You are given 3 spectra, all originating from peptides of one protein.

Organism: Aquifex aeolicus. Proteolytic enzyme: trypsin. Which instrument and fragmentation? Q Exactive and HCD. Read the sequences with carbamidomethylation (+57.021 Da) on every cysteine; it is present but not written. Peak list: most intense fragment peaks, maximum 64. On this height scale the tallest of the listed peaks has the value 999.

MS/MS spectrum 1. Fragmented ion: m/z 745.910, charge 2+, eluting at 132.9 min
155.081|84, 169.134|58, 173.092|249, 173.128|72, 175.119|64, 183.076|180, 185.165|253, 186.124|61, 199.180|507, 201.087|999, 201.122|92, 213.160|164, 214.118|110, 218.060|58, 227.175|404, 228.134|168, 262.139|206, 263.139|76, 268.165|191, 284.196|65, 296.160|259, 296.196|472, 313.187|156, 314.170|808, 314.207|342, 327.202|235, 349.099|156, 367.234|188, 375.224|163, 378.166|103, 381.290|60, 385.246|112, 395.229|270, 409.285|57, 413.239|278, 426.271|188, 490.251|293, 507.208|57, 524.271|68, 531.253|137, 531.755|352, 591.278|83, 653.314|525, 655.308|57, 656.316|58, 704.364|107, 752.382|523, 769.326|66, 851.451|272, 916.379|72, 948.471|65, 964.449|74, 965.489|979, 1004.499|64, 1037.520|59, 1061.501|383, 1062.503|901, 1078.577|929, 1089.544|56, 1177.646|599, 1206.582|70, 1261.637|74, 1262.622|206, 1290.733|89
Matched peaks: y2 +DK = 262.139, y3 +I = 375.224, y4 +D = 490.251, y5 +Y = 653.314, y6 +V = 752.382, y7 +V = 851.451, y8 +N = 965.489, y9 +I = 1078.577, y10 +V = 1177.646, y11 +I = 1290.733, b2 +EA = 201.087, b3 +I = 314.170, b4 +V = 413.239, y8-NH3 = 948.471, b2-H2O = 183.076, b3-H2O = 296.160, b4-H2O = 395.229, a2 = 173.092, a4 = 385.246, int IV-CO = 185.165, int NV-CO = 186.124, int IV = 213.160, int NV = 214.118, int IN = 228.134, int VY = 263.139, int AIV = 284.196, int NVV = 313.187, int VIN = 327.202, int VYD = 378.166, int VINV = 426.271, int YDID = 507.208
Best hit: EAIVINVVYDIDK
Confidence: 99%
Next best: none

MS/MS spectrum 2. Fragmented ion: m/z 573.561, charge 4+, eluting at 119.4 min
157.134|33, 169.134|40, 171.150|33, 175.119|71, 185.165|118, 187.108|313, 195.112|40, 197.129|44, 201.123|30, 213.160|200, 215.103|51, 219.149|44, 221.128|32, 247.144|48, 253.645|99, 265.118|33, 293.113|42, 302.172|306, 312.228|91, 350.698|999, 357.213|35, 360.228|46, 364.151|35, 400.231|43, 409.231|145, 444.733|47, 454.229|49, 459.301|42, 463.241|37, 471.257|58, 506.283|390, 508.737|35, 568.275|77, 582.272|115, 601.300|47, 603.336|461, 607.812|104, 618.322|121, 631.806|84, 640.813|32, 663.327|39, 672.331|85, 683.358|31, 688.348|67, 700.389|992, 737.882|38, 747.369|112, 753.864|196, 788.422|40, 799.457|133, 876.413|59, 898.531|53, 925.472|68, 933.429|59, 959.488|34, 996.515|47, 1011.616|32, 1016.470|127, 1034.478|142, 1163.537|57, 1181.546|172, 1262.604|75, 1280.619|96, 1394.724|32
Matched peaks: y1 +R = 175.119, y3 +PH = 409.231, y4 +P = 506.283, y4++ = 253.645, y5 +P = 603.336, y5++ = 302.172, y6 +P = 700.389, y6++ = 350.698, y7 +V = 799.457, y7++ = 400.231, y8 +V = 898.531, y9 +L = 1011.616, b3 +KVE = 357.213, b4 +N = 471.257, b5 +F = 618.322, b6 +E = 747.369, b7 +E = 876.413, b8 +G = 933.429, b9 +T = 1034.478, b10 +F = 1181.546, b11 +V = 1280.619, b11++ = 640.813, y6-NH3 = 683.358, y17-NH3++ = 959.488, b4-NH3 = 454.229, b5-NH3 = 601.300, b9-H2O = 1016.470, b9-H2O++ = 508.737, b10-H2O = 1163.537, b10-H2O++ = 582.272, b11-H2O = 1262.604, b11-H2O++ = 631.806, b12-H2O++ = 688.348, b13-H2O++ = 737.882, int VP-CO = 169.134, int VL-CO = 185.165, int PP = 195.112, int VP = 197.129, int VL = 213.160, int FV-CO = 219.149, int FV = 247.144, int VLV = 312.228, int FVL = 360.228
Best hit: KVENFEEGTFVLVVPPPPHR
Confidence: 99%
Next best: none

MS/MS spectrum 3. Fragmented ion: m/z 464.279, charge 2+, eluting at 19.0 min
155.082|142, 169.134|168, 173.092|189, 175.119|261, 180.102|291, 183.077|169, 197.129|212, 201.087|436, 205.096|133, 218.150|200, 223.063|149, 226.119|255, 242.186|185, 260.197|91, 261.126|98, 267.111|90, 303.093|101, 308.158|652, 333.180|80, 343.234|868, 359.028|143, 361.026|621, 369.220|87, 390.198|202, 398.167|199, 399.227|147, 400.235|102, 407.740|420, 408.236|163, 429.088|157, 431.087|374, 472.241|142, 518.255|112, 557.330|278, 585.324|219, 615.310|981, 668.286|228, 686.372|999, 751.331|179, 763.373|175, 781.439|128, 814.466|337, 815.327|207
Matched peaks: y3 +PVK = 343.234, y5 +VD = 557.330, y6 +E = 686.372, y7 +K = 814.466, y7++ = 407.740, b2 +IK = 242.186, b5 +EVD = 585.324, b7 +PV = 781.439, y7-NH3++ = 399.227, b6-NH3++ = 333.180, int KEVD = 472.241
Best hit: IKEVDPVK
Confidence: 99%
Next best: none

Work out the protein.
Flavocytochrome C sulfide dehydrogenase (dhsU, O66598).

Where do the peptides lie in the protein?
KVENFEEGTFVLVVPPPPHR (184-203), IKEVDPVK (264-271), EAIVINVVYDIDK (387-399).

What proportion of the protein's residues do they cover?
They cover 9% of the protein, 41 of its 436 residues.